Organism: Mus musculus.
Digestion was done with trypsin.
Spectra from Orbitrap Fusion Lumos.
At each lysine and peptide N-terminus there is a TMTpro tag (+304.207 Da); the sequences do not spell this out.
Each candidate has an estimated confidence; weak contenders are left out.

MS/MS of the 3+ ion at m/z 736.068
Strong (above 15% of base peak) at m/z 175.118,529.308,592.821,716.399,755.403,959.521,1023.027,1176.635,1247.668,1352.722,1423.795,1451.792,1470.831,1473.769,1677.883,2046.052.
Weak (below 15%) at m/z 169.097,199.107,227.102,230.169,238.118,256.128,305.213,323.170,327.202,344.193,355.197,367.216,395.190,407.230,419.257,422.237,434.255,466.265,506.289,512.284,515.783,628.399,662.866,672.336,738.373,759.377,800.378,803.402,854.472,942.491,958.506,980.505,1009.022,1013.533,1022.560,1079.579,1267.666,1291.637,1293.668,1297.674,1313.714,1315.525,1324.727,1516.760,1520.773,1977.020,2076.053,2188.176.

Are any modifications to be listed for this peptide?
Negative.

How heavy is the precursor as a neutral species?
Neutral mass = 3 × (m/z − 1.00728) = 2205.182 Da.

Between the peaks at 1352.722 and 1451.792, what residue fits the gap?
Observed 99.070, residue mass 99.068, matched to valine (V).

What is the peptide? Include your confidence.
* NSARPEAPGPAVPEPASVR [99%]

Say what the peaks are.
529.308  y5
755.403  y7
1451.792  b12
175.118  y1
1352.722  b11
1176.635  y12
1473.769  y15
1677.883  b14
1247.668  y13
1423.795  a12
959.521  b6
716.399  b4-NH3
592.821  b9++
323.170  APGP internal
227.102  PE internal
512.284  y5-NH3
1013.533  b7-NH3
367.216  b4++
256.128  PAS internal
515.783  b7++
738.373  y7-NH3
1079.579  y11
854.472  y8
169.097  AP internal
1022.560  y10
422.237  PGPAV internal
305.213  whole tag
942.491  b6-NH3
419.257  b1
199.107  PE-CO internal
506.289  b2
1324.727  a11
407.230  b5-NH3++
395.190  PEAP internal
344.193  y3-NH3
355.197  PASV internal
238.118  PAS-H2O internal

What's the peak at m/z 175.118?
m/z 175.118 corresponds to y1, i.e. the last residue (R), charge 1+.